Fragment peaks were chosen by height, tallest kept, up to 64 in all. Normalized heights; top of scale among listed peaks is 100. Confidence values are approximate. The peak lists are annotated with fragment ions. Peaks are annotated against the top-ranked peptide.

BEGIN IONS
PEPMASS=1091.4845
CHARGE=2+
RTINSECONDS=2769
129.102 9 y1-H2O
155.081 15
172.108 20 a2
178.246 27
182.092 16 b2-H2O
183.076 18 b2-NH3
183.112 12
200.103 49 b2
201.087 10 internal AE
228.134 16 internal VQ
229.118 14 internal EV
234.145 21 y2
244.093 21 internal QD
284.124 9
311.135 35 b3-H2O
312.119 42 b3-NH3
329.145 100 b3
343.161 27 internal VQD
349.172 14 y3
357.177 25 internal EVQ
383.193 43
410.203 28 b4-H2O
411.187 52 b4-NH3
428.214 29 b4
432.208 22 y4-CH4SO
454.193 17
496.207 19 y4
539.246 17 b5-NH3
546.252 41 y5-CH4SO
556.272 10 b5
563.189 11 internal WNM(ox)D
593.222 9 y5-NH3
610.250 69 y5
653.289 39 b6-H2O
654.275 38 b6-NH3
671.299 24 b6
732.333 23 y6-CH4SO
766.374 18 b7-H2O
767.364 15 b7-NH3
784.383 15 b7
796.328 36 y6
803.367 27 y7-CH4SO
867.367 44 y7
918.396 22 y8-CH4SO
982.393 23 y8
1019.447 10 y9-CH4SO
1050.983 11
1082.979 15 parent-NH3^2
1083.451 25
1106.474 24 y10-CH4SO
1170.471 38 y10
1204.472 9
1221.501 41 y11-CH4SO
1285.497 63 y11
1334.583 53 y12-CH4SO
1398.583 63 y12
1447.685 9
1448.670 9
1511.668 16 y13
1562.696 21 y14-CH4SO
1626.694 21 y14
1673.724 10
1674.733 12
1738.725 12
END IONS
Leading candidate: QAEVQDIIDSTDAWNM(ox)DSK - confident, 99%
Modified residues: oxidation on M16
Chemical formula: C90H140N24O37S
Theoretical neutral mass: 2180.9532 Da
Precursor mass error: +0.6 ppm
Explained intensity: 87%
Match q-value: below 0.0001
Residues the ladder does not order: Q1-A2, S10-T11, S18-K19

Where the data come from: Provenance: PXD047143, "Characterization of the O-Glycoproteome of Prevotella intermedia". The sample comes from Prevotella intermedia ATCC 25611 = DSM 20706. Sample conditions: strain: ATCC 25611. The peptides come from proteins digested with trypsin. The mass spectrometer used for acquisition was Orbitrap Fusion Lumos.